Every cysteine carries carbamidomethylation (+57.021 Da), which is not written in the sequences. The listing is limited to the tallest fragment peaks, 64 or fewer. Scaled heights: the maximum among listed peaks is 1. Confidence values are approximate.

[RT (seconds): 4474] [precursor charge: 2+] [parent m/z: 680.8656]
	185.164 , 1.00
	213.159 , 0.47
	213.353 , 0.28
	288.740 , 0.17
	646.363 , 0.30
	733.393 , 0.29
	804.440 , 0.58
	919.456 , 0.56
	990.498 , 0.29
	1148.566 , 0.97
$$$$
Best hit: LVSAADASPLGFGR [probable]
Modifications: none | Precursor error: +1.5 ppm | Backbone bonds with an ion: 6 of 13 | Source protein: RDD domain-containing protein (F6W70_12125, A0AAD3ZY81) | Position in protein: 91-104 | Residues whose order the peaks leave open: L1-V2, S3-A4, P9-R14
Fragment assignments: a(2) (185.164) | b(2) (213.159) | y(6) (646.363) | y(7) (733.393) | y(8) (804.440) | y(9) (919.456) | y(10) (990.498) | y(12) (1148.566)

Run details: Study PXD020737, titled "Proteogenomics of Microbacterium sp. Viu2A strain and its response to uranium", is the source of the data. The sample was taken from Microbacterium sp. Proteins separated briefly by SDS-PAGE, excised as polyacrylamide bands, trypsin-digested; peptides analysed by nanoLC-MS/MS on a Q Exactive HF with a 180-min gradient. Experimental condition: strain: Viu2A. enzyme=trypsin. Spectrometer: Q Exactive HF.